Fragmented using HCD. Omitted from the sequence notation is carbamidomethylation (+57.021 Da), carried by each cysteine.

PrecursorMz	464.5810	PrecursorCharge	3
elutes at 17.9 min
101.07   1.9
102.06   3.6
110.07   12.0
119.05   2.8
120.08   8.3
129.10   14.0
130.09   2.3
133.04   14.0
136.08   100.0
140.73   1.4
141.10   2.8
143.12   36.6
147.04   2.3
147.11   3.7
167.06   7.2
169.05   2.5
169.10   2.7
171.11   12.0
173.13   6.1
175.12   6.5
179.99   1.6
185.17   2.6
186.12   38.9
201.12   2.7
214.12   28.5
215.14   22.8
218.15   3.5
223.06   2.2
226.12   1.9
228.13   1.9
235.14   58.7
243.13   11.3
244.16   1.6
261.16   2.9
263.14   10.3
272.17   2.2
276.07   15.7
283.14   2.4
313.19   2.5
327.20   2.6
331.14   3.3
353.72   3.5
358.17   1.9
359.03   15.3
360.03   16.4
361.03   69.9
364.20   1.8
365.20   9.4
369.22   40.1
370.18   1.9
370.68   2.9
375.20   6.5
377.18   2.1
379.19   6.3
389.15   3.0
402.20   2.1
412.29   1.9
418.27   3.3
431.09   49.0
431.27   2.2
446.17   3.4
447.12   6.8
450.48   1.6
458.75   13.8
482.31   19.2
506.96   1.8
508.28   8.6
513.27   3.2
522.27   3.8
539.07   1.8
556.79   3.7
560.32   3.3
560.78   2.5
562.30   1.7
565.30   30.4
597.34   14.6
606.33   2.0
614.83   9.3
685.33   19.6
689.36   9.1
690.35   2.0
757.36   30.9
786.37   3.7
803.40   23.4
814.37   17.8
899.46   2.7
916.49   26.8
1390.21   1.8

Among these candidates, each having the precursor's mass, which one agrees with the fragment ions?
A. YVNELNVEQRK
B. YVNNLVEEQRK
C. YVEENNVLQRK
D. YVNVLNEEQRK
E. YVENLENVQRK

Option: D; peptide: YVNVLNEEQRK. Tally of matched b and y ions: 8 for A, 9 for B, 5 for C, 13 for D and 5 for E.

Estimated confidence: 0.99
Fragment ions:
Y immonium	136.08
a2	235.14
y9 2+	565.30
y7	916.49
y6	803.40
y1-H2O	129.10
y7 2+	458.75
b2	263.14
y10 2+	614.83
y5	689.36
y8 2+	508.28
y9-NH3 2+	556.79
y6-NH3	786.37
y1	147.11
E immonium	102.06
y4	560.32
y7-NH3	899.46
int(NVL)	327.20
int(VNV)	313.19
y1-NH3	130.09
y3	431.27
b3	377.18
y6 2+	402.20
y10-NH3 2+	606.33
Q immonium	101.07